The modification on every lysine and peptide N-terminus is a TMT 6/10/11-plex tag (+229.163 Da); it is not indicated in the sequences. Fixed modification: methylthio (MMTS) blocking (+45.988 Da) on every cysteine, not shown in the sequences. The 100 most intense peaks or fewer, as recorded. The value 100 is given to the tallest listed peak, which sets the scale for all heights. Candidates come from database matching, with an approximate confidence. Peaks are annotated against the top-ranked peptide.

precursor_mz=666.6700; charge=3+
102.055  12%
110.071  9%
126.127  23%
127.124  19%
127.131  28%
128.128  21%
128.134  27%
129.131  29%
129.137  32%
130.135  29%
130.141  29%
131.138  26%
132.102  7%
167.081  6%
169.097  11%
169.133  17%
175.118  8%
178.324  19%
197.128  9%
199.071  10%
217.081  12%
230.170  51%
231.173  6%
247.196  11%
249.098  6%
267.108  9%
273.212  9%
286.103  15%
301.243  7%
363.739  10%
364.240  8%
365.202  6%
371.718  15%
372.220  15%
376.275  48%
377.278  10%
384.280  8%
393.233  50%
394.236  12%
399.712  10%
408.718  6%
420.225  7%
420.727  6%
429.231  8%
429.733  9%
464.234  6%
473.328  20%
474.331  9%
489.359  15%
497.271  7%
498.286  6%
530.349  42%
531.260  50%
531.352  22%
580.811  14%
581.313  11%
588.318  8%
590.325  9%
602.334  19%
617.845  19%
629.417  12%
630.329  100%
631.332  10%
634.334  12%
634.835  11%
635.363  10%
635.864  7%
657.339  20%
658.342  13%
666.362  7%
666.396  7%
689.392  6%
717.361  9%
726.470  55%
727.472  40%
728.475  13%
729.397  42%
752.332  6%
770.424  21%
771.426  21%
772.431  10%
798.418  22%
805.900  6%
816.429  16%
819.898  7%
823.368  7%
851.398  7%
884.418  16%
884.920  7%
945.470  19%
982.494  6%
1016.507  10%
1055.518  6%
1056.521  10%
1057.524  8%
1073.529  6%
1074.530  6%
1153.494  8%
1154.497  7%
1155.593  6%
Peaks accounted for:
mz,ion
132.10,y_1 +L
497.27,y_4 +HEV
982.49,y_8
531.26,b_3 +DGE
630.33,b_4 +V
729.40,b_5 +V
816.43,b_6 +S
945.47,b_7 +E
1016.51,b_8 +A
819.90,b_13^2+
884.42,b_14^2+ +E
798.42,b_6-H2O
602.33,a_4
102.06,imm E
110.07,imm H
230.17,tag ion
126.13,tag reporter
127.12,tag reporter
127.13,tag reporter
128.13,tag reporter
128.13,tag reporter
129.13,tag reporter
129.14,tag reporter
130.14,tag reporter
130.14,tag reporter
131.14,tag reporter
231.17,tag ion iso1
631.33,b_4 iso1
884.92,b_14^2+ iso1
Ranked matches:
* DGEVVSEATQQQHEVL - firm
Formula: C81[13C]4H137N22[15N]O32 | Monoisotopic mass: 1996.9905 Da | Matched intensity: 43% | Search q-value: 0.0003 | Protein: Desmin (Des, P31001) | Location: 454-469 | Taxon: Mus musculus | Precursor neutral mass: 1996.988 Da | Residues whose order the peaks leave open: D1-E3, T9-Q12

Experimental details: The sample was taken from Mus musculus. The sample: strain: C57BL/6J; material: quadriceps muscle; extract: TiO2 phosphopeptide enrichment (acetyl-lysine flow-through); sex: female; mixed groups: young, aged, aged + Corylin, pooled reference. Peptides were generated by digestion with trypsin. The experiment used Orbitrap Fusion Lumos as its mass spectrometer.